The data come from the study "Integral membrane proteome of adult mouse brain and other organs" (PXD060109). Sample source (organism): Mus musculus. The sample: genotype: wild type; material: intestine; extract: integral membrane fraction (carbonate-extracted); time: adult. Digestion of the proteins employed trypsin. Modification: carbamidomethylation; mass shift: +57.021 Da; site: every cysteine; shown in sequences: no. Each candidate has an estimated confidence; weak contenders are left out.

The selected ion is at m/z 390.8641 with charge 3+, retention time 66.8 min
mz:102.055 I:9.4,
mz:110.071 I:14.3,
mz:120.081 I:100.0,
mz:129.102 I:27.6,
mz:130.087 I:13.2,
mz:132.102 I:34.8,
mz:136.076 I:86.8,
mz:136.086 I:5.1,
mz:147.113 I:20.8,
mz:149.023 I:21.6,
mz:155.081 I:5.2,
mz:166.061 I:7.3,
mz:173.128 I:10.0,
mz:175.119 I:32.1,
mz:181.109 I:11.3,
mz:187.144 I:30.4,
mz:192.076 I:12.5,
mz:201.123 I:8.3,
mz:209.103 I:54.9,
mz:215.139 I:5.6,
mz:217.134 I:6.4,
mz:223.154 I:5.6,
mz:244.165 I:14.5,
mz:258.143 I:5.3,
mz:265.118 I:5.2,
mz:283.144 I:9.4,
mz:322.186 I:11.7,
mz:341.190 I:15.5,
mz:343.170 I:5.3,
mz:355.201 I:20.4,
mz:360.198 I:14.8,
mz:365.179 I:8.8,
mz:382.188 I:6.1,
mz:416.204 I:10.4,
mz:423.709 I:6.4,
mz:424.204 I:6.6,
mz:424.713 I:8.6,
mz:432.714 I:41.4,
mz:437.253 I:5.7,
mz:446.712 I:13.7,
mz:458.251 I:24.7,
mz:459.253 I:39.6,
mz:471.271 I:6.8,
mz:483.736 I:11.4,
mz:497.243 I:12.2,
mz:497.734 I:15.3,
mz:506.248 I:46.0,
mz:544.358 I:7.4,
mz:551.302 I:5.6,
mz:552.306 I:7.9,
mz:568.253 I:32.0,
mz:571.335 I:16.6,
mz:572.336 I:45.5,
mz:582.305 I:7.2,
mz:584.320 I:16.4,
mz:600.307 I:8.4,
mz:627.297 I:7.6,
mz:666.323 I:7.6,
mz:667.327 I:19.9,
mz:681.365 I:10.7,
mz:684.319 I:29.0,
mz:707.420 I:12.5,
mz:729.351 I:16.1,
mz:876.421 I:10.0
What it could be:
1. GREKEEYFI (prob. 0.99)
Mods: none
Chemical formula: C53H79N13O17
Share of listed intensity explained: 26%
Cleavages seen: 6 of 8
Protein match: Small cell adhesion glycoprotein (Smagp, Q99KC7)
Residues: 89-97
Species: Mus musculus
Marked peaks: 102.055 = imm. E, 120.081 = imm. F, 132.102 = y1, 136.076 = imm. Y, 343.170 = b3, 365.179 = b6(2+), 446.712 = b7(2+), 471.271 = b4, 582.305 = b5-H2O, 600.307 = b5, 729.351 = b6